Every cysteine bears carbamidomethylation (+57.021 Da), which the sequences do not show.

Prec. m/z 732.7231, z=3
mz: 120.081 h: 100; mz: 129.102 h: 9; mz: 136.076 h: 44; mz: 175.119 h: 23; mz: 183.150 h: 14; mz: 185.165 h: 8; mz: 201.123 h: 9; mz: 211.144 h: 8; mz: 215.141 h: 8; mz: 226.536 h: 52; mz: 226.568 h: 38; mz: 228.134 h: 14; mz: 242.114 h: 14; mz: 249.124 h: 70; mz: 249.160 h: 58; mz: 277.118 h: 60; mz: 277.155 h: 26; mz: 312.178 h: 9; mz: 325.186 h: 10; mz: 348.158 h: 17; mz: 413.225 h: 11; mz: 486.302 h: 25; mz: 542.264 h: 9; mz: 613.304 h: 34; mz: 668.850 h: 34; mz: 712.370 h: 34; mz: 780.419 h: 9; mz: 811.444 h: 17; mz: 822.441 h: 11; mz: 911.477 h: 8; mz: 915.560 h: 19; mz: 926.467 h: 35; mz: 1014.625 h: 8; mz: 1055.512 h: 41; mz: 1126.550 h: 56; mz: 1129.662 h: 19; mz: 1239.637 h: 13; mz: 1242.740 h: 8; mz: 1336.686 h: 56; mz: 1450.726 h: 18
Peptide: YIVDFDSNIDVTSLKPTLR
ID confidence: 0.90
Theoretical neutral mass: 2195.1474 Da
Share of listed intensity explained: 31%
Bonds covered: 7 of 18
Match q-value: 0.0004
Source protein: 26S proteasome regulatory subunit 8 homolog (FOMPIDRAFT_160050, S8FEP9)
Order taken from the database: Y1-I2, V3-N8, T12-K15, P16-L18
Peak annotations: immonium F (120.081) | a2 (249.160) | immonium Y (136.076) | b2 (277.155) | y4 (486.302) | y1 (175.119) | y8 (915.560) | y10 (1129.662) | y11 (1242.740) | y9 (1014.625)

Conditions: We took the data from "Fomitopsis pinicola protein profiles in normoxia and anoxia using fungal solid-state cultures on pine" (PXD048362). Biological source: Fomitopsis pinicola. The proteins had been digested by trypsin. Instrument: Orbitrap Exploris 480.